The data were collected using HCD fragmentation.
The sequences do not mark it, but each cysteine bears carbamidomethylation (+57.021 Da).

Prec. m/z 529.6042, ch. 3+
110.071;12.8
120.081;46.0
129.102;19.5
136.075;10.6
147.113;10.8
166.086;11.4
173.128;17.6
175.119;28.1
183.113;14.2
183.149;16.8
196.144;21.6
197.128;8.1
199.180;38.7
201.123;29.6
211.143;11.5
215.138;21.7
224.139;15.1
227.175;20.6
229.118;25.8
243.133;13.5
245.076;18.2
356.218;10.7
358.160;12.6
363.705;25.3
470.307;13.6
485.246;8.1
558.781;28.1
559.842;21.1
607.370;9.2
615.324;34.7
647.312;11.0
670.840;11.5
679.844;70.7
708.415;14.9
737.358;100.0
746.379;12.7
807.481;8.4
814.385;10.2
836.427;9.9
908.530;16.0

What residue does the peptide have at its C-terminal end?
Arginine (R)

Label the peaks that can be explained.
120.081 imm(F), 175.119 y1, 201.123 a2, 215.138 internal EL-CO, 229.118 b2, 243.133 internal EL, 245.076 internal DE, 358.160 b3, 363.705 y5 2+, 485.246 y7 2+, 558.781 y8 2+, 615.324 y9 2+, 647.312 b10-H2O 2+, 670.840 y10-H2O 2+, 679.844 y10 2+, 737.358 y11 2+

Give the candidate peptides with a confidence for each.
IDELFQDRFFTR (very high)

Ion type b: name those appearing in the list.
b2 and b3.

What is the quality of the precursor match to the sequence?
Computed m/z 529.6036, giving +1.2 ppm error.

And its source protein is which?
Clusterin (CLU, P10909), residues 187 to 198.